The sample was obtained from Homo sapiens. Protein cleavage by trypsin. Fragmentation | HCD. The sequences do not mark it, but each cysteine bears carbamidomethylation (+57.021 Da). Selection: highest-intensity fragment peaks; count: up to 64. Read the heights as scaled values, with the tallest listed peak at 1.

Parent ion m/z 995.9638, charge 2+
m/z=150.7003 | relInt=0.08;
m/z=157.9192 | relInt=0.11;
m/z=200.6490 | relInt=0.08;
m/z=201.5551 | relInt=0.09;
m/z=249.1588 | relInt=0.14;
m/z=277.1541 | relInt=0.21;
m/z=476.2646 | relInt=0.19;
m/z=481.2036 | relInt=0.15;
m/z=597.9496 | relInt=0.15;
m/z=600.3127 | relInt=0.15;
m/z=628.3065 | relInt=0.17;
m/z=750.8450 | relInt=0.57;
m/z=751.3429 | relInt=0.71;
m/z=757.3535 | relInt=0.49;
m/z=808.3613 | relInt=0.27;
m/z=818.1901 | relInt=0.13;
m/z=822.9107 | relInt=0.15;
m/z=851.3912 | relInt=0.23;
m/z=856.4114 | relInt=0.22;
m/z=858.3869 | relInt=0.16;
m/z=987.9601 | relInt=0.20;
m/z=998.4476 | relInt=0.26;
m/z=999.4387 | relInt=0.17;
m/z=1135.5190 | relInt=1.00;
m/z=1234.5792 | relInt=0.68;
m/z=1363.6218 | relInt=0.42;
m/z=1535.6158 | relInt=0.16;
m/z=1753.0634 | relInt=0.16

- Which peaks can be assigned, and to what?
  476.2646	y4
851.3912	y7
998.4476	y8
1135.5190	y9
1234.5792	y10
1363.6218	y11
750.8450	y12++
808.3613	y13++
277.1541	b2
628.3065	b5
757.3535	b6
856.4114	b7
249.1588	a2
600.3127	a5
481.2036	internal VDHE
751.3429	y12++ 13C

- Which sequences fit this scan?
  YLVDHEVHFTCNPGFR (0.99)

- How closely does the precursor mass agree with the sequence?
  The deviation from the calculated m/z of 995.9651 is -1.3 ppm.

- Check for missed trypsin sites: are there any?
  Zero.

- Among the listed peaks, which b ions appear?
  b2, b5, b6 and b7.